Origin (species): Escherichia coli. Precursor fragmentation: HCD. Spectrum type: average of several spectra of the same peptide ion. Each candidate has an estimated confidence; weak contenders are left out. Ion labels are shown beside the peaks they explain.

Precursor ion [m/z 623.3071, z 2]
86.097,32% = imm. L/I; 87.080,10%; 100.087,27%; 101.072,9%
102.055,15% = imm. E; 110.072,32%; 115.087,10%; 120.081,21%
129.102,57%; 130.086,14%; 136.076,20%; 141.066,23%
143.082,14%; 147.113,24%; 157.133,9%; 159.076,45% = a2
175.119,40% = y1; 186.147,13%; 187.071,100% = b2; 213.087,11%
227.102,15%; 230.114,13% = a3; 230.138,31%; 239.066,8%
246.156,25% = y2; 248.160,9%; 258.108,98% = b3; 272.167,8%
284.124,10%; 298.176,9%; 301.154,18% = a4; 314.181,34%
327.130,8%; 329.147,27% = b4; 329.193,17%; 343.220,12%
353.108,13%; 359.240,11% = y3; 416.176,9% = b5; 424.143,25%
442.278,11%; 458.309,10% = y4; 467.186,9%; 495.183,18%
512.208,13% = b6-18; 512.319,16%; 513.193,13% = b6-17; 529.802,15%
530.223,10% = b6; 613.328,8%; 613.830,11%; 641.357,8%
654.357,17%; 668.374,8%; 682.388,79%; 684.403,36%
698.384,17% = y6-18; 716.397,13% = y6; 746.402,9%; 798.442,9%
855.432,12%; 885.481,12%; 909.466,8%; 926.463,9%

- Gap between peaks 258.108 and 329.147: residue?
  They sit 71.039 apart, and that matches alanine (A) (residue mass 71.037).

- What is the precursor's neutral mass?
  Neutral mass: 1244.600 Da; formula: (m/z − 1.00728) × 2.

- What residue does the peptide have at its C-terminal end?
  Arginine (R)

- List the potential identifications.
  GEAASNP[Dioxidation]EVIAR (prob. 99%)

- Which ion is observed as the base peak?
  The peak at m/z 187.071 is the ion b2, which here means the first 2 residues (GE), charge 1+.

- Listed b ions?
  b2, b3, b4, b5 and b6.

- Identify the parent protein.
  Phosphoenolpyruvate carboxylase (ppc, P00864), residues 95 to 106.